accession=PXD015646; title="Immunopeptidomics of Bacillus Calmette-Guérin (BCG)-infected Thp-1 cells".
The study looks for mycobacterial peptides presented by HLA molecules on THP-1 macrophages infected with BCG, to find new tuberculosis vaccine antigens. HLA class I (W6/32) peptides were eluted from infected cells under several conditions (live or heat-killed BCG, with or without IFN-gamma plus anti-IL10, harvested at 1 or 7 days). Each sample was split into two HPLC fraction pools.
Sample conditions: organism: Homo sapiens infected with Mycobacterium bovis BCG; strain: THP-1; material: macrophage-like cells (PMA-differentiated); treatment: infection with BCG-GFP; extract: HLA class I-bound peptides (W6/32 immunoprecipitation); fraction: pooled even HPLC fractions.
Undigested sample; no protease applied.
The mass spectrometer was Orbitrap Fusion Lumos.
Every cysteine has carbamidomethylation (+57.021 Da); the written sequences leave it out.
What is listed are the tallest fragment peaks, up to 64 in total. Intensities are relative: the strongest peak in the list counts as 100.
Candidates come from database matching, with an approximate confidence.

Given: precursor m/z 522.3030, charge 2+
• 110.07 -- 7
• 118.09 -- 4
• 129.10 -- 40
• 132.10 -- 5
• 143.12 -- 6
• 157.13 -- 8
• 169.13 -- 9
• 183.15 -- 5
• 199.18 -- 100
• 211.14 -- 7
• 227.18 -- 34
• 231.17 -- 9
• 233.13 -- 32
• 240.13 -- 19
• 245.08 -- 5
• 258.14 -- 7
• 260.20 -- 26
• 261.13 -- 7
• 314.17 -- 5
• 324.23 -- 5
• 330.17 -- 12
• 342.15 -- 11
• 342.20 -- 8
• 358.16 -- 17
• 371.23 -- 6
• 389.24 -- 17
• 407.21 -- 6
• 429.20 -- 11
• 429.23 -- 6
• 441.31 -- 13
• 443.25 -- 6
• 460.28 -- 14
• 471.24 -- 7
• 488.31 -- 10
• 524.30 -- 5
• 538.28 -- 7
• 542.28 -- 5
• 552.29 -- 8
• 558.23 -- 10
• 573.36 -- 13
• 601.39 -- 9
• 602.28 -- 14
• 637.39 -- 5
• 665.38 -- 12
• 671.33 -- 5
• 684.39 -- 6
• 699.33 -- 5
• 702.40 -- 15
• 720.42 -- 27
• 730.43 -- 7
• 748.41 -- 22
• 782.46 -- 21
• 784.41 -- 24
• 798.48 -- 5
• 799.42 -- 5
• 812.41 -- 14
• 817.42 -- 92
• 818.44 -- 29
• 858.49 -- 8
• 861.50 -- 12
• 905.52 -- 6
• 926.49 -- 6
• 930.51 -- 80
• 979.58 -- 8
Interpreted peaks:
  132.10 y1 +L
  260.20 y2 +K
  389.24 y3 +E
  460.28 y4 +A
  573.36 y5 +L
  702.40 y6 +E
  817.42 y7 +D
  930.51 y8 +L
  227.18 b2 +IL
  342.20 b3 +D
  471.24 b4 +E
  784.41 b7 +LAE
  371.23 y3-H2O
  443.25 y4-NH3
  684.39 y6-H2O
  799.42 y7-H2O
  199.18 a2
  240.13 int(EK-H2O)
  245.08 int(DE)
  258.14 int(EK)
  314.17 int(ELA)
  358.16 int(LDE)
  429.20 int(DELA)
Call: ILDELAEKL [confident]
Mods: none
Mass error: +0.4 ppm
Intensity explained: 54%
Protein: Endophilin-A2 (SH3GL1, Q99961)